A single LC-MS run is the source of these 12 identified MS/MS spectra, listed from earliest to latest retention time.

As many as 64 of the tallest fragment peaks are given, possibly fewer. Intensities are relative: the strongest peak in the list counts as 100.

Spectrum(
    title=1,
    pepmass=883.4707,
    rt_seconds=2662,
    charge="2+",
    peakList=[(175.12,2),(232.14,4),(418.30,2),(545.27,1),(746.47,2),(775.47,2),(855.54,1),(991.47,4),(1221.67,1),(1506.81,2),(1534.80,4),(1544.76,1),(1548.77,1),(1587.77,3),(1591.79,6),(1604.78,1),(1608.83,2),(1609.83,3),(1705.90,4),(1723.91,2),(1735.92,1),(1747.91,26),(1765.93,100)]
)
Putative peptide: (+304.21)-LSNRPAFMPSEGR, 0.90
Chemical formula: C70[13C]7H125N21[15N]2O22S; Backbone bonds with an ion: 5 of 12; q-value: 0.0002
Matched peaks:
y1 175.12
y2 232.14
b1 418.30
y5 545.27
b4 775.47
y9 991.47
b8 1221.67
a11 1506.81
b11 1534.80
prec 1765.93

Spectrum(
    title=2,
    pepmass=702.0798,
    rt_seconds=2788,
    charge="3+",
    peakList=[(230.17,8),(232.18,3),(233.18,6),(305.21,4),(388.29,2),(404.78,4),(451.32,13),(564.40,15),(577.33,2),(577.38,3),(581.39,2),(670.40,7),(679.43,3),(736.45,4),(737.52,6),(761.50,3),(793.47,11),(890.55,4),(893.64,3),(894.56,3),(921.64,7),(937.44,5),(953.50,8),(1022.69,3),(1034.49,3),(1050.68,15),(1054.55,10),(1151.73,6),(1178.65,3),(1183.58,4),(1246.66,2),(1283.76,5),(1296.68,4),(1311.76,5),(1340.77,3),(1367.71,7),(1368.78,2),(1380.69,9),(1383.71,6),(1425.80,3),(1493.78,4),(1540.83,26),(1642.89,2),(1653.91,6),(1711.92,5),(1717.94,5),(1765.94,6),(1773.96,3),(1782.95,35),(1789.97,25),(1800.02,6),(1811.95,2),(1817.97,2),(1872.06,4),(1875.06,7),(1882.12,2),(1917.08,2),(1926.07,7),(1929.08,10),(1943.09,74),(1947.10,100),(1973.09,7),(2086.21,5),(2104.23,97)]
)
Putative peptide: (+304.21)-K(+304.21)ALETC(+57.02)GGDLK(+304.21), 0.99
Chemical formula: C73[13C]21H161N17[15N]6O27S; Backbone bonds with an ion: 10 of 10; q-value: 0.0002; Species: Rattus norvegicus
Matched peaks:
whole tag 305.21
b2^2+ 404.78
y1 451.32
y2 564.40
y3 679.43
y4 736.45
b1 737.52
y5 793.47
a3 893.64
b3 921.64
y6 953.50
a4 1022.69
b4 1050.68
y7 1054.55
b5 1151.73
a6 1283.76
y9 1296.68
b6 1311.76
y10 1367.71
b7 1368.78
b8 1425.80
b9 1540.83
b10 1653.91
prec 2104.23

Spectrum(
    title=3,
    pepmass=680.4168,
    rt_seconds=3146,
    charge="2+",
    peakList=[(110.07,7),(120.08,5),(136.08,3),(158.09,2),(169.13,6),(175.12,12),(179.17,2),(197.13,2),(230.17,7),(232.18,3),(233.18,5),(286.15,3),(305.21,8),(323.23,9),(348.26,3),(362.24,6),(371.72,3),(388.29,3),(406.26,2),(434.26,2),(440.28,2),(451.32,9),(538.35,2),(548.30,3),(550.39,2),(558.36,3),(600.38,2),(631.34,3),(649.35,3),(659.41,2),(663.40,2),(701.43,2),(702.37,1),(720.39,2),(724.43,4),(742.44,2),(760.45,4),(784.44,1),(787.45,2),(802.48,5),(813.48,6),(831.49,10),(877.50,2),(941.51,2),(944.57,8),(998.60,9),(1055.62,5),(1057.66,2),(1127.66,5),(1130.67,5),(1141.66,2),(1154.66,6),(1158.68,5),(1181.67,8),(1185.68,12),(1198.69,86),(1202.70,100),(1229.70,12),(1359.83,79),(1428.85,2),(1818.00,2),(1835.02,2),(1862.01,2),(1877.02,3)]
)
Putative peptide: (+304.21)-GPVTTAIIQR, 0.90
Chemical formula: C54[13C]7H107N15[15N]2O17; Backbone bonds with an ion: 8 of 9; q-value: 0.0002; Species: Rattus norvegicus
Matched peaks:
y1-NH3 158.09
y1 175.12
y2-NH3 286.15
whole tag 305.21
b1 362.24
b3 558.36
y5 600.38
b4 659.41
y6 701.43
b5-H2O 742.44
b5 760.45
y7 802.48
b6-H2O 813.48
b6 831.49
b7 944.57
y9 998.60
b8 1057.66
prec 1359.83

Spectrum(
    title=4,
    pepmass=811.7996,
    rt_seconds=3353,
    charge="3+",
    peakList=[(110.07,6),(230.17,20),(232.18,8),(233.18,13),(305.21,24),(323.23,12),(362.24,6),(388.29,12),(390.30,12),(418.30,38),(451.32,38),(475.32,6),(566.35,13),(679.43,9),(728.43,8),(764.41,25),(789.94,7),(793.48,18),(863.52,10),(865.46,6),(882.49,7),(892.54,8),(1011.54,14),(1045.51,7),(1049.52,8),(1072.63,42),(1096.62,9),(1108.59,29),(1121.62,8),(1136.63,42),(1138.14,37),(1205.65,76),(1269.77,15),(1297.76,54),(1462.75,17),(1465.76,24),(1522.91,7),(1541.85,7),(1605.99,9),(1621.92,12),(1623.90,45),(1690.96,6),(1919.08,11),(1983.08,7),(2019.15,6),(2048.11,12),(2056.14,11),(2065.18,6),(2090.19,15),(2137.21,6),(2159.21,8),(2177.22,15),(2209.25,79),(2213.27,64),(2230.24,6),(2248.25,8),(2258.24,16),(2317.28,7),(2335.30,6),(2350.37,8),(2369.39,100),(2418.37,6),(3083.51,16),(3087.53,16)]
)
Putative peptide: (+304.21)-GLSSDTK(+304.21)PM(+15.99)VNLDK(+304.21), 0.99
Chemical formula: C87[13C]21H184N20[15N]6O33S; Backbone bonds with an ion: 10 of 13; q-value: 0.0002
Matched peaks:
whole tag 305.21
b1 362.24
y1 451.32
b2 475.32
y2 566.35
y3 679.43
b5 764.41
y4 793.48
b6 865.46
y5 892.54
y7-CH4SO 1072.63
y7 1136.63
a7 1269.77
b7 1297.76
b9 1541.85
y9-CH4SO 1605.99
b10-NH3 1623.90
b11-CH4SO 1690.96
b13-CH4SO 1919.08
b13 1983.08

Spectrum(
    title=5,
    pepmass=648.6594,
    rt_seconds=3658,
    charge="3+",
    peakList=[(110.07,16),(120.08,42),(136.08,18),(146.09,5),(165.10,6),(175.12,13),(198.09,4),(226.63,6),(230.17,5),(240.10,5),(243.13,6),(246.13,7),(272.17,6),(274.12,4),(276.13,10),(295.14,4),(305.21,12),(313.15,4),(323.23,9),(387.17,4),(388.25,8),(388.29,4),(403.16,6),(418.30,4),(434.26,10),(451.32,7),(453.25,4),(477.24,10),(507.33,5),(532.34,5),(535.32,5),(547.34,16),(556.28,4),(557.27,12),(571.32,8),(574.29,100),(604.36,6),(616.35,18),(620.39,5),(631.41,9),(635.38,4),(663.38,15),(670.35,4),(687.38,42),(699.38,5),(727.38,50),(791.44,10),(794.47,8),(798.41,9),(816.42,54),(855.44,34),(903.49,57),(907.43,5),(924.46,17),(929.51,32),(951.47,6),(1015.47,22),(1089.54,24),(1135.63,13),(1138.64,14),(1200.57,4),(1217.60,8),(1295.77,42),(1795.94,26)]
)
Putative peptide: (+304.21)-M(+15.99)FQQC(+57.02)LELPSQSR, 0.99
Chemical formula: C76[13C]7H135N21[15N]2O26S2; Backbone bonds with an ion: 8 of 12; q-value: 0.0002; Species: Rattus norvegicus
Matched peaks:
F immonium 120.08
y1 175.12
int. LE 243.13
int. C(+57.02)L-CO 246.13
int. C(+57.02)L 274.12
int. FQ 276.13
int. PSQ-H2O 295.14
whole tag 305.21
int. PSQ 313.15
int. C(+57.02)LE 403.16
y4 477.24
b2-CH4SO 535.32
y5-H2O 556.28
y5-NH3 557.27
a2 571.32
y5 574.29
b3-CH4SO 663.38
y6-NH3 670.35
y6 687.38
a3 699.38
b3 727.38
b4-CH4SO 791.44
y7-H2O 798.41
y7 816.42
b4 855.44
y8 929.51
b5-CH4SO 951.47
b5 1015.47
y9 1089.54
y10-NH3 1200.57
y10 1217.60

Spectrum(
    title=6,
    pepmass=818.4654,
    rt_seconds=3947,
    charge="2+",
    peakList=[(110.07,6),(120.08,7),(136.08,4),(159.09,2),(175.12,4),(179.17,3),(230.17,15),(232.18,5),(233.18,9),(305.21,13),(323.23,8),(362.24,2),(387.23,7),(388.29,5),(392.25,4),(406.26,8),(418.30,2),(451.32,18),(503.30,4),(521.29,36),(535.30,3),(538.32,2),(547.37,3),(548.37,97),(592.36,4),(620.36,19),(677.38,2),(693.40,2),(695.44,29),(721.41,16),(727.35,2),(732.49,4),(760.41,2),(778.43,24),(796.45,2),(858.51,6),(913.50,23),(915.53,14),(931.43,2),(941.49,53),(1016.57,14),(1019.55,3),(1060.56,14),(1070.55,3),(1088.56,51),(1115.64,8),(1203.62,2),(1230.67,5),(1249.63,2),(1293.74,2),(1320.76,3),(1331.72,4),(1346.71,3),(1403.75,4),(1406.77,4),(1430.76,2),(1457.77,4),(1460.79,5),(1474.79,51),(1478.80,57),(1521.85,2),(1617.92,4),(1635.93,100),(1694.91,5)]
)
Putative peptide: (+304.21)-TDVTGYFPK(+304.21), 0.99
Chemical formula: C64[13C]14H120N12[15N]4O21; Backbone bonds with an ion: 8 of 8; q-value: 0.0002; Species: Rattus norvegicus
Matched peaks:
F immonium 120.08
Y immonium 136.08
whole tag 305.21
b1 406.26
y1 451.32
b2 521.29
y2 548.37
a3 592.36
b3 620.36
y3 695.44
b4 721.41
b5-H2O 760.41
b5 778.43
y4 858.51
a6 913.50
y5 915.53
b6 941.49
y6 1016.57
a7 1060.56
b7-H2O 1070.55
b7 1088.56
y7 1115.64
y8 1230.67
prec 1635.93

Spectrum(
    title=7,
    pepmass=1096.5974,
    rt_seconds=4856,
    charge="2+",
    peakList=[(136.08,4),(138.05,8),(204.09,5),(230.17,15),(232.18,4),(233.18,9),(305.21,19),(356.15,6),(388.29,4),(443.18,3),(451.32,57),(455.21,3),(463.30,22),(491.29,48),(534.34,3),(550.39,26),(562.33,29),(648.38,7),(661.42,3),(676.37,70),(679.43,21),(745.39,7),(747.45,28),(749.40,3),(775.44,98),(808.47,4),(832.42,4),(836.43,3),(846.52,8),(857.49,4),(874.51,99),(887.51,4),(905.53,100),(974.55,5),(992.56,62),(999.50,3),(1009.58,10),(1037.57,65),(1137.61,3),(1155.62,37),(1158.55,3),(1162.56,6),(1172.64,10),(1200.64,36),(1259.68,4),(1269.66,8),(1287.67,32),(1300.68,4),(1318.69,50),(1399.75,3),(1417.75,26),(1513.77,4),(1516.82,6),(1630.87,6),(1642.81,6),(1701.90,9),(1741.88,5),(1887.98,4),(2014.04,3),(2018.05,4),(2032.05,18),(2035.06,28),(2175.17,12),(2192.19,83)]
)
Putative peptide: (+304.21)-WANVVYYSPEEVK(+304.21), 0.99
Chemical formula: C91[13C]14H156N18[15N]4O28; Backbone bonds with an ion: 12 of 12; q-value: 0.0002; Species: Rattus norvegicus
Matched peaks:
Y immonium 136.08
whole tag 305.21
int. PEE 356.15
int. SPEE 443.18
y1 451.32
int. PEEV 455.21
a1 463.30
b1 491.29
a2 534.34
y2 550.39
b2 562.33
a3 648.38
y3-H2O 661.42
b3 676.37
y3 679.43
a4 747.45
b4 775.44
y4 808.47
a5 846.52
b5-NH3 857.49
b5 874.51
y5-H2O 887.51
y5 905.53
y6-H2O 974.55
y6 992.56
a6 1009.58
b6 1037.57
y7-H2O 1137.61
y7 1155.62
a7 1172.64
b7 1200.64
a8 1259.68
b8-H2O 1269.66
b8 1287.67
y8-H2O 1300.68
y8 1318.69
y9-H2O 1399.75
y9 1417.75
b10 1513.77
y10 1516.82
y11 1630.87
b11 1642.81
y12 1701.90
b12 1741.88
prec 2192.19

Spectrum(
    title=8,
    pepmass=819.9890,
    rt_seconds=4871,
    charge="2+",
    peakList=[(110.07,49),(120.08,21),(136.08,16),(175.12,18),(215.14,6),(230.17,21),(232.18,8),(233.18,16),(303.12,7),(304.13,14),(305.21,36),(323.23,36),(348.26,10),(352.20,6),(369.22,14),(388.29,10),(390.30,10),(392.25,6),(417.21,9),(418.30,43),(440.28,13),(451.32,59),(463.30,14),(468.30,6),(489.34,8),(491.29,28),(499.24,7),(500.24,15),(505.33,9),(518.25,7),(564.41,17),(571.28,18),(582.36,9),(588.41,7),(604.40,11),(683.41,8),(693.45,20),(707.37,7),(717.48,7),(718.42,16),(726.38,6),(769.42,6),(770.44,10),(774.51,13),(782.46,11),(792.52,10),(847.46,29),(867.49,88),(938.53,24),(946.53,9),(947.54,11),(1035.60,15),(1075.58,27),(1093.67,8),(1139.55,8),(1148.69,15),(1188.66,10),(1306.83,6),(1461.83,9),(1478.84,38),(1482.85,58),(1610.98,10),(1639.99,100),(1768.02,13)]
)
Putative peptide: (+304.21)-WLNEVELK(+304.21), 0.99
Chemical formula: C64[13C]14H125N13[15N]4O20; Backbone bonds with an ion: 7 of 7; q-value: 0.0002; Species: Rattus norvegicus
Matched peaks:
whole tag 305.21
y1 451.32
a1 463.30
b1 491.29
y2 564.41
y3 693.45
b3 718.42
y4-H2O 774.51
y4 792.52
b4 847.46
b5 946.53
y6 1035.60
b6 1075.58
y7 1148.69
b7 1188.66

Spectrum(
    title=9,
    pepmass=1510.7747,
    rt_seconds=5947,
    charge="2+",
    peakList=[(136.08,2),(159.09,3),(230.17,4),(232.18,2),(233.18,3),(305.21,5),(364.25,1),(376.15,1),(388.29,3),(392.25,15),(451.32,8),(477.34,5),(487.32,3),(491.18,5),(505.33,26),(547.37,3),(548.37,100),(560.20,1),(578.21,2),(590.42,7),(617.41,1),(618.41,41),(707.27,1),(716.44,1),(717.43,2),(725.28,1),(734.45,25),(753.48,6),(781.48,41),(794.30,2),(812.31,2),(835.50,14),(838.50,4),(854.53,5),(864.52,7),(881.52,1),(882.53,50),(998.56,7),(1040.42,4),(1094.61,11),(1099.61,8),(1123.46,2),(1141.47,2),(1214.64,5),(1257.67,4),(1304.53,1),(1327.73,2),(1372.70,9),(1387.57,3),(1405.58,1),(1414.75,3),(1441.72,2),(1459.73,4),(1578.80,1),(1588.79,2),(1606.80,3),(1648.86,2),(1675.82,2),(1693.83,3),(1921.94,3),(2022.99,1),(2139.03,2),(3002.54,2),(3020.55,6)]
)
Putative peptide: (+304.21)-SLIYTPDYDSFSLDTYTWPK(+304.21), 0.99
Chemical formula: C130[13C]14H208N24[15N]4O42; Backbone bonds with an ion: 18 of 19; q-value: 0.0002
Matched peaks:
Y immonium 136.08
W immonium 159.09
whole tag 305.21
a1 364.25
int. PDY 376.15
b1 392.25
y1 451.32
a2 477.34
b2-H2O 487.32
int. PDYD 491.18
b2 505.33
y2 548.37
int. PDYDS 578.21
a3 590.42
b3 618.41
y3-H2O 716.44
y3-NH3 717.43
int. PDYDSF 725.28
y3 734.45
a4 753.48
b4 781.48
y4 835.50
a5 854.53
b5-H2O 864.52
b5 882.53
y5 998.56
b7 1094.61
y6 1099.61
y7 1214.64
b8 1257.67
y8 1327.73
b9 1372.70
y9 1414.75
b10-H2O 1441.72
b10 1459.73
a11 1578.80
b11-H2O 1588.79
b11 1606.80
y11 1648.86
b12-H2O 1675.82
b12 1693.83
b14 1921.94
b15 2022.99
y15 2139.03
prec 3020.55

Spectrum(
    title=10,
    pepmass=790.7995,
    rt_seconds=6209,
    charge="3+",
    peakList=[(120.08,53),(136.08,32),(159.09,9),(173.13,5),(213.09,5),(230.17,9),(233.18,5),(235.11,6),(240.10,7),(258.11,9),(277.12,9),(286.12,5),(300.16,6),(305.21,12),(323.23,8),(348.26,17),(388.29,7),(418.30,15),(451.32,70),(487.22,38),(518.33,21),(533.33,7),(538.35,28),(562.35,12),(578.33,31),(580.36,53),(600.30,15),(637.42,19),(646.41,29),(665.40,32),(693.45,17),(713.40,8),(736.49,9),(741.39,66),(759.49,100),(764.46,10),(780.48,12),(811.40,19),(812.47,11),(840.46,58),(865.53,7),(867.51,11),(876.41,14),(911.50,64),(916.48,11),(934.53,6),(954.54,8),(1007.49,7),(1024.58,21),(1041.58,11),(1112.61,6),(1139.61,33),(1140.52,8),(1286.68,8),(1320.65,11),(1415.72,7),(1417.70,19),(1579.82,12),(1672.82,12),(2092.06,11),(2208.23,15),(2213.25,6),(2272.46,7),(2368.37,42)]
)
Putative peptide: (+304.21)-EVLIPPYELFEVVSK(+304.21), 0.99
Chemical formula: C101[13C]14H182N18[15N]4O30; Backbone bonds with an ion: 8 of 14; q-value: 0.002; Species: Rattus norvegicus
Matched peaks:
F immonium 120.08
Y immonium 136.08
whole tag 305.21
y1 451.32
int. PPYE 487.22
b2 533.33
y2 538.35
int. PPYEL 600.30
y3 637.42
b3 646.41
y4 736.49
b4 759.49
y5 865.53
Probably co-isolated: (+304.21)-LC(+57.02)YVALDFEQEMATAASSSSLEK(+304.21), charge 4, m/z 790.40; its peaks: b2 578.33, y2 580.36, y3 693.45, b3 741.39, y4 780.48, b4 840.46, y5 867.51, b5 911.50, y6 954.54, b6 1024.58, y7 1041.58, y8 1112.61, b7 1139.61, b8 1286.68, b9 1415.72, b11 1672.82

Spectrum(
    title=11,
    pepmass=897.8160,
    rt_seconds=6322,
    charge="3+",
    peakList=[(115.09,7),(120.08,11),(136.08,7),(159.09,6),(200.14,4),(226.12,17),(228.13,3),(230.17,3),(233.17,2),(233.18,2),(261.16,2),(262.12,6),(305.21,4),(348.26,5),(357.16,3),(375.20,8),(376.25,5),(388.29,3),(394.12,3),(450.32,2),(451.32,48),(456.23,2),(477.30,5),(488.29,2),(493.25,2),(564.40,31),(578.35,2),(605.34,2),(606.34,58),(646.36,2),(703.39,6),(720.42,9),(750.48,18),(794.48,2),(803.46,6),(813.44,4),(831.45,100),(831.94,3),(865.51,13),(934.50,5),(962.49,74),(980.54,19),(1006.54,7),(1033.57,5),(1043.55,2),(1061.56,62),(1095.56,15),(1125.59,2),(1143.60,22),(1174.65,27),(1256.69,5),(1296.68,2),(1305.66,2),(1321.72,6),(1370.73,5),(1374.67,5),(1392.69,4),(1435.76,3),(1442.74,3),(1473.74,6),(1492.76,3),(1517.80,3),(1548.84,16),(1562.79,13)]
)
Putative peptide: (+304.21)-ATEPQMVLFNLYDDWLK(+304.21), 0.99
Chemical formula: C113[13C]14H193N23[15N]4O34S; Backbone bonds with an ion: 16 of 16; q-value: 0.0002; Species: Rattus norvegicus
Matched peaks:
F immonium 120.08
Y immonium 136.08
W immonium 159.09
int. NL-CO 200.14
int. PQ 226.12
int. NL 228.13
int. LF-CO 233.17
int. LF 261.16
int. FN 262.12
whole tag 305.21
a1 348.26
int. PQM 357.16
int. LFN 375.20
b1 376.25
int. YDD 394.12
y1 451.32
int. PQMV 456.23
b2 477.30
int. LFNL 488.29
y2 564.40
a3 578.35
b3 606.34
b4 703.39
y3 750.48
a5 803.46
b5-H2O 813.44
b5 831.45
y4 865.51
a6 934.50
b6 962.49
y5 980.54
a7 1033.57
y14^2+ 1043.55
b7 1061.56
y6-H2O 1125.59
y6 1143.60
b8 1174.65
y7 1256.69
b9 1321.72
y8 1370.73
b10 1435.76
y9 1517.80
b11 1548.84

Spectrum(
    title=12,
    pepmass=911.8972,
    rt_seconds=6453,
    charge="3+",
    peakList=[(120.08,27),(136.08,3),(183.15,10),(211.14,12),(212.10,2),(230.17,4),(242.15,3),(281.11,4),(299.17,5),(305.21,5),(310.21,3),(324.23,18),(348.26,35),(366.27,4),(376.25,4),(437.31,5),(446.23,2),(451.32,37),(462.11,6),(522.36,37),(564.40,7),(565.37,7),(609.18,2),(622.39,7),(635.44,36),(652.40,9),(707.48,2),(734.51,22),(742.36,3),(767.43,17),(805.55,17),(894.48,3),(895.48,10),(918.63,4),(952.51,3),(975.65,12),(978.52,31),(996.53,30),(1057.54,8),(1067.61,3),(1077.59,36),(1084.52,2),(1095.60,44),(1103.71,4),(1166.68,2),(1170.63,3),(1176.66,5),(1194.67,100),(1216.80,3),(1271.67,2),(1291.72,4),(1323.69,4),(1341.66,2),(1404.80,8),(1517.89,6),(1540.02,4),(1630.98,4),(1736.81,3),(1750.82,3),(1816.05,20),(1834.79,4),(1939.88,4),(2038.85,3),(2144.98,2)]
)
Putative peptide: (+304.21)-AYLDQTVVPILLQGLAVLAK(+304.21), 0.99
Chemical formula: C116[13C]14H219N25[15N]4O33; Backbone bonds with an ion: 18 of 19; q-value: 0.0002; Species: Rattus norvegicus
Matched peaks:
Y immonium 136.08
int. PI-CO 183.15
int. PI 211.14
int. LQ 242.15
int. LQG 299.17
whole tag 305.21
int. VPI 310.21
int. PIL 324.23
a1 348.26
b1 376.25
int. PILL 437.31
y1 451.32
y2 522.36
int. PILLQ 565.37
int. PILLQG 622.39
y3 635.44
b3 652.40
y4 734.51
b4 767.43
y5 805.55
b5 895.48
y6 918.63
y7 975.65
b6-H2O 978.52
b6 996.53
a7 1067.61
b7-H2O 1077.59
b7 1095.60
y8 1103.71
a8 1166.68
b8-H2O 1176.66
b8 1194.67
y9 1216.80
b9 1291.72
b10 1404.80
b11 1517.89
y12 1540.02
b12 1630.98
b14 1816.05

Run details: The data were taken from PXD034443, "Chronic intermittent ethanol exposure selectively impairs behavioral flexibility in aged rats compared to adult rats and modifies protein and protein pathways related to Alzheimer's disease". Sampled organism(s): Rattus norvegicus. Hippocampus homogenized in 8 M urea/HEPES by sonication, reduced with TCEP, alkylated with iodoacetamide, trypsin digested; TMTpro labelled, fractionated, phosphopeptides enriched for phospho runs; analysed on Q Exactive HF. Recorded for this sample: material: hippocampus; time: aged (70 weeks old at start); tmt mix: ethanol gavage and water gavage rats; fraction: 8. Digestion protease: trypsin. The mass spectrometer used for acquisition was Q Exactive HF.